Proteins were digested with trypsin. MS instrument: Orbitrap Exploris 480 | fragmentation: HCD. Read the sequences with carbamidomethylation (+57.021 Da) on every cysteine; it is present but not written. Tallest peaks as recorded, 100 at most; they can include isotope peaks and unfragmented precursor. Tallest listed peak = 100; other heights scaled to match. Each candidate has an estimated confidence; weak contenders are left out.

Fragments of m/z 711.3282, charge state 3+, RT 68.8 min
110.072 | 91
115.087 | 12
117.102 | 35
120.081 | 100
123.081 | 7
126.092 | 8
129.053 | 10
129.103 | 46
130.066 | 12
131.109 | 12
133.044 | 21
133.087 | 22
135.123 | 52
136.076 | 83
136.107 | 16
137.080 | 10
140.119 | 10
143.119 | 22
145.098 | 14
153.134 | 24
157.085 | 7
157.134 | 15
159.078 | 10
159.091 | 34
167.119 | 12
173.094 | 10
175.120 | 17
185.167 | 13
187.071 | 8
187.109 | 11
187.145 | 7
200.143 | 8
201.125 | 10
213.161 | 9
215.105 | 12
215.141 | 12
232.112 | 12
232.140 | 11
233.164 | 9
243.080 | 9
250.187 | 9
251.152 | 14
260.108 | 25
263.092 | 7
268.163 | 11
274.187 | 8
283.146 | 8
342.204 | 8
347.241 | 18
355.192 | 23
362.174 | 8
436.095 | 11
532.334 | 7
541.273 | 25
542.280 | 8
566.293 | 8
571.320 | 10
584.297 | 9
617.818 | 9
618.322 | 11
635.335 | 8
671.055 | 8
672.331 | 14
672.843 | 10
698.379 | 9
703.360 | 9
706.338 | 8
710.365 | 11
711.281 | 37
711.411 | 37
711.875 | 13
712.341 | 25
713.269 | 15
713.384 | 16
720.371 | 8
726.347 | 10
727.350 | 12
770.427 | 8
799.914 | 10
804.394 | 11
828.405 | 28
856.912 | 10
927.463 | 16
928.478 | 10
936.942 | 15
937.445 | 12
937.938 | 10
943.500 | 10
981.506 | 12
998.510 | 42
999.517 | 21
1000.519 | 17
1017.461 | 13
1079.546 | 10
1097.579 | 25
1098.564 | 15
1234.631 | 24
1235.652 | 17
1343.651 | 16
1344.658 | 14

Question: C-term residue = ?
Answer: Lysine, written K.

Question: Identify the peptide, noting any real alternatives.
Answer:
1) VCCDYSLHVAVTWWSDK[Label:13C(6)]: secure

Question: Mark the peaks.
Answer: 110.07 is immonium H, 133.04 is immonium C(cam), 135.12 is y1-H2O, 136.08 is immonium Y, 136.11 is y1-NH3, 137.08 is immonium Y 13C, 153.13 is y1, 159.09 is immonium W, 232.11 is a2, 260.11 is b2, 268.16 is y2, 355.19 is y3, 436.10 is int. CCD, 541.27 is y4, 542.28 is y4 13C, 617.82 is y10²⁺, 618.32 is y10²⁺ 13C, 727.35 is y5, 828.41 is y6, 856.91 is y14²⁺, 927.46 is y7, 936.94 is y15²⁺, 937.45 is y15²⁺ 13C, 937.94 is y15²⁺ 13C2, 998.51 is y8, 999.52 is y8 13C, 1000.52 is y8 13C2, 1079.55 is y9-H2O, 1097.58 is y9, 1234.63 is y10